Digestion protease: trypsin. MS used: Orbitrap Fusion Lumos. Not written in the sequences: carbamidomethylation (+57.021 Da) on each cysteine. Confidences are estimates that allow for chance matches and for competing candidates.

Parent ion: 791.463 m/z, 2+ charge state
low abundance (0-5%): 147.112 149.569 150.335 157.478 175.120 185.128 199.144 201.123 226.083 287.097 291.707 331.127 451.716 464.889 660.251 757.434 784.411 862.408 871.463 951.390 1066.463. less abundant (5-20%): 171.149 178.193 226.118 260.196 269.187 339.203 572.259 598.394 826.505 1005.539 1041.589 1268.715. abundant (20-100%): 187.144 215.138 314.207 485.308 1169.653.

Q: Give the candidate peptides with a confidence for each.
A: TLVVGASQDIIPQLK
Reliability: very strong

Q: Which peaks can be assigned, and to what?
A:
147.112,y1
171.149,int VV-CO
187.144,a2
199.144,int VV
215.138,b2
226.118,int PQ
260.196,y2
314.207,b3
331.127,int SQD
339.203,int IPQ
485.308,y4
598.394,y5
826.505,y7
871.463,b9
1041.589,y9
1169.653,y11
1268.715,y12

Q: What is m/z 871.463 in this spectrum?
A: The identity of the m/z 871.463 peak is b9: the first 9 residues (TLVVGASQD), charge 1+.

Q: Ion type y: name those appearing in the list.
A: y1, y2, y4, y5, y7, y9, y11 and y12.

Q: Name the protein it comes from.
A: Catechol O-methyltransferase (COMT, P21964), residues 163 to 177.